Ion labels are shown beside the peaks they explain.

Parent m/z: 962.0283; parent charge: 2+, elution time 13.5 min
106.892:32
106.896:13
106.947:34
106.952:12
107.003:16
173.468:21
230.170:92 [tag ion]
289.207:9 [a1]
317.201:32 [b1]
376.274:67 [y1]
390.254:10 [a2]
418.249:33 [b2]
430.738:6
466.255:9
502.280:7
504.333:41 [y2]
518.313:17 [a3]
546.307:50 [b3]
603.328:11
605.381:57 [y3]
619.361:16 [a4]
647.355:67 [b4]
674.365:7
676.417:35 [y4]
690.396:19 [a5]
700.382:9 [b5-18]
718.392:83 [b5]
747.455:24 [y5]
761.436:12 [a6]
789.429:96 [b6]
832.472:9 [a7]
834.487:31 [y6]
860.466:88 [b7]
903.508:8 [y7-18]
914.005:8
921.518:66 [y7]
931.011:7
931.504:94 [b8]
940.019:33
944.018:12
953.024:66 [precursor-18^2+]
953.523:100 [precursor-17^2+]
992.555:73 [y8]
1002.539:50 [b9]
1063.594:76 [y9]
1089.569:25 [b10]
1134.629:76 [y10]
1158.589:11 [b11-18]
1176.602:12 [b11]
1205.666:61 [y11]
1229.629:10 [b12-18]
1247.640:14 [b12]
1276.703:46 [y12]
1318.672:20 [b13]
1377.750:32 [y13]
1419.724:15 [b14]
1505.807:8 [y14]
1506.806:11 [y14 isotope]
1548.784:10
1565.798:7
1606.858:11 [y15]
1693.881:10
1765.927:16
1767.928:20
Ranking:
* (tmt)-STQTAAAAASSAATQK(tmt) [confident]
Modifications: a TMT 6/10/11-plex tag on the N-terminus and a TMT 6/10/11-plex tag on K16
Formula: C74[13C]8H141N21[15N]2O29
Monoisotopic mass: 1922.0475 Da
Bonds covered: 15 of 15
Precursor neutral mass: 1922.042 Da
Order not shown by the fragments: none

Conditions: Sample from Thermochaetoides thermophila. The sample: strain: CGMCC 3.17990; material: mycelium; medium: CCM medium; time: 3 days growth; temperature: 30, 50 and 55 °C mixed in one TMT set; fraction: 9. Proteolysis was carried out with trypsin. MS2 spectra: HCD, acquired on Q Exactive Plus.